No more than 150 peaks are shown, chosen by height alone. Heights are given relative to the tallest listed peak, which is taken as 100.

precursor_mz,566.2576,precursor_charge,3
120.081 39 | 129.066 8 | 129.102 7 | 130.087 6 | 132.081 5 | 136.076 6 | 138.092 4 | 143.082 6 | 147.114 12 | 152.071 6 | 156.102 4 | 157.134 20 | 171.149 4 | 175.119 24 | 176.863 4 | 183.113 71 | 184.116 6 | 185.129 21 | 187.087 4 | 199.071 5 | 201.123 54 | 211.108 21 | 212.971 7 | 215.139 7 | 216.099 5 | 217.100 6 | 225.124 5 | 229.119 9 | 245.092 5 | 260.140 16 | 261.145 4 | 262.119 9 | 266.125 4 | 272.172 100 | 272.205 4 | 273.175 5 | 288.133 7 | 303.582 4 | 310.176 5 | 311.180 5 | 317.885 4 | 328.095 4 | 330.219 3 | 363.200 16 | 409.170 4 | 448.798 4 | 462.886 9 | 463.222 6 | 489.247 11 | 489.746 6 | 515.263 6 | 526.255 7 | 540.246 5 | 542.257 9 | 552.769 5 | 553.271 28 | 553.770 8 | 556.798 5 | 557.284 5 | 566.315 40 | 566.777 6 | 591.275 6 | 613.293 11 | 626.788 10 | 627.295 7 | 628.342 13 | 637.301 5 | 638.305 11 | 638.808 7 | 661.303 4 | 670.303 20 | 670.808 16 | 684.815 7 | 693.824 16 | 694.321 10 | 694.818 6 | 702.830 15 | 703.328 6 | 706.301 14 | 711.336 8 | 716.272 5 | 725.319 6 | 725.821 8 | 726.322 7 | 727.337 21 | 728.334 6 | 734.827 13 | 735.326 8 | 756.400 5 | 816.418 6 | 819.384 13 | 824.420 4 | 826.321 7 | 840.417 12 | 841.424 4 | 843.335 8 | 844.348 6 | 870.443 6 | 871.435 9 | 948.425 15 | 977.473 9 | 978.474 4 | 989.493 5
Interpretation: none found

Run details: Material from Bos taurus was analysed. Conditions of this sample: strain: German Holstein; material: kidney cortex and medulla; medium: total mixed ration, 15% crude protein. The protease here was trypsin. Tandem mass spectra were obtained on Q Exactive HF.